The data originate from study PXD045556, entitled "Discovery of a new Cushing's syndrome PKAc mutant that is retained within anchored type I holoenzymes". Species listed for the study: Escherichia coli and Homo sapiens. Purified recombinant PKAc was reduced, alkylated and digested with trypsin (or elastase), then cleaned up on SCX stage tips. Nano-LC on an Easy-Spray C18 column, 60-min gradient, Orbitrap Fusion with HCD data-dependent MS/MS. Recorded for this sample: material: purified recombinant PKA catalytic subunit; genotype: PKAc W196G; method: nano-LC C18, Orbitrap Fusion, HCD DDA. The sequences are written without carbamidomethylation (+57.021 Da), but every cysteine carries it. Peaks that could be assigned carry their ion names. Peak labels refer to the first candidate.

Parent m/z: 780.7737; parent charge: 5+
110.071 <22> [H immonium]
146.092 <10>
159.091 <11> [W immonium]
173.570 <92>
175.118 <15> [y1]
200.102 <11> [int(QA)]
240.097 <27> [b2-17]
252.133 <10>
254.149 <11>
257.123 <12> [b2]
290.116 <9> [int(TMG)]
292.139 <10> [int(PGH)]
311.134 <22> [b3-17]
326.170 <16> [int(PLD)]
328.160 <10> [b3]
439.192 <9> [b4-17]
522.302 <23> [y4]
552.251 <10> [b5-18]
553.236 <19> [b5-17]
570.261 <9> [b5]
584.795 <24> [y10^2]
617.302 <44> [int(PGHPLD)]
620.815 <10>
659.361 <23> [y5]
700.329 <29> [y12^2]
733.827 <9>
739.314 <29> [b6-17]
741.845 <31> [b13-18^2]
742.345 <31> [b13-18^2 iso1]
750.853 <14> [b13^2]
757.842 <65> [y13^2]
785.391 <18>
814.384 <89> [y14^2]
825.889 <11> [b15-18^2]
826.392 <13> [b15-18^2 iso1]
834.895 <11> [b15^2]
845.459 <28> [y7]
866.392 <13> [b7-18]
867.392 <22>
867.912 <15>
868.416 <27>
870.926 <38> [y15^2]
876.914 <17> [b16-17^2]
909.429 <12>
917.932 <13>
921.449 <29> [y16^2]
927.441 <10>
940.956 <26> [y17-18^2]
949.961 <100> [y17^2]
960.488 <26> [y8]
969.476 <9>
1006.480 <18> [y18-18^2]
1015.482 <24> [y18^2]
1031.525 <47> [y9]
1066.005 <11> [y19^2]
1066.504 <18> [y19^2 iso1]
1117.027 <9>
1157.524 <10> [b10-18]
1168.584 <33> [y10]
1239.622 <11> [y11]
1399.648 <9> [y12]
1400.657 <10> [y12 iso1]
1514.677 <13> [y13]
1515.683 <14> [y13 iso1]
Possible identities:
  QQAQNWQPGHPLDPATTMGTLIDCAHADSVHSFIR (99%)
Modifications: only the fixed ones; Formula: C168H255N51O53S2; Share of listed intensity explained: 81%; Bond coverage: 21 of 34; Residues the ladder does not order: Q4-N5, W6-D13, P14-A15, S29-V30, S32-I34